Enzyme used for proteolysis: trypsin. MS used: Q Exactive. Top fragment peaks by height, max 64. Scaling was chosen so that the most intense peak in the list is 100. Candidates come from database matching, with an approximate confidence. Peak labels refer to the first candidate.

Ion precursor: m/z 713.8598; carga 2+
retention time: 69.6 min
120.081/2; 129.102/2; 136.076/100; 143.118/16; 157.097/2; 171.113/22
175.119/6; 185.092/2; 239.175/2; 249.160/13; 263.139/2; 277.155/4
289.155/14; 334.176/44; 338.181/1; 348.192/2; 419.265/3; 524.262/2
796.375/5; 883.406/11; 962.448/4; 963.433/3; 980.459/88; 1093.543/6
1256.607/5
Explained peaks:
175.12 y1+ +R
338.18 y2+ +Y
524.26 y3+ +W
796.38 y6+ +GSQ
883.41 y7+ +S
980.46 y8+ +P
1093.54 y9+ +L
1256.61 y10+ +Y
171.11 b2+ +AV
334.18 b3+ +Y
962.45 y8-H2O+
963.43 y8-NH3+
143.12 a2+
157.10 PS-CO internal
185.09 PS internal
249.16 YL-CO internal
263.14 VY internal
277.16 YL internal
136.08 imm Y
Best candidate: AVYLPSGSQWYR
P(correct): 99%
Other possibilities: none
Mods: none
Mass error: +0.7 ppm
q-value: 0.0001
Measured neutral mass: 1425.705 Da